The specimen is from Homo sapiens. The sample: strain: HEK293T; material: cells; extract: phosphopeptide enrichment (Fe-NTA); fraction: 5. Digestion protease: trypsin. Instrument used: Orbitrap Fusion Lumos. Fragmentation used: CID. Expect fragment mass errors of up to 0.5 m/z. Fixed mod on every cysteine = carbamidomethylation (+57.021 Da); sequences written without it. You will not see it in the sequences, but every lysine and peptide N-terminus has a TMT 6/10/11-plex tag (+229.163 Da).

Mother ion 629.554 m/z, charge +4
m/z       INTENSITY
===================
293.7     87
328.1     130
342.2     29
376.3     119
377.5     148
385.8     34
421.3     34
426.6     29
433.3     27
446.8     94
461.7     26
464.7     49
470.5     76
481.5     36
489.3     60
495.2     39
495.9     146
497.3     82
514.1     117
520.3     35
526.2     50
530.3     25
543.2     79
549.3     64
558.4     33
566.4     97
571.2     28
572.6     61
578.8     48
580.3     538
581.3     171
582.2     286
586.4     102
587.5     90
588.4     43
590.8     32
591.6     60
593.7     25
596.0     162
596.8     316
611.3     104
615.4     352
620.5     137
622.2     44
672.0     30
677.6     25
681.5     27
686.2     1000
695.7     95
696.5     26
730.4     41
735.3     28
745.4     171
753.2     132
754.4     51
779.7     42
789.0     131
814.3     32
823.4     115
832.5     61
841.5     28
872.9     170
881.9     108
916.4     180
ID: NHSDSSTSESEVSSVS[+79.9663]PLK [near certain, 99%]
PTMs: phosphorylation on S16 | Calculated mass: 2514.1893 Da | Explained intensity: 21% | Bond coverage: 8 of 18 | Protein match: Serine/threonine-protein phosphatase 4 regulatory subunit 2 (PPP4R2, Q9NY27) | Residues: 211-229 | Species: Homo sapiens
Ions assigned:
- 916.4: b16-H3PO4^2
- 745.4: b12^2
- 753.2: y4 or b5-NH3
- 789.0: b13^2
- 376.3: y1
- 823.4: b14-H2O^2
- 881.9: b15^2
- 586.4: y3
- 695.7: b11^2
- 293.7: y3^2
- 832.5: b14^2
- 489.3: y2
- 730.4: y12-H3PO4^2
- 841.5: y6-H3PO4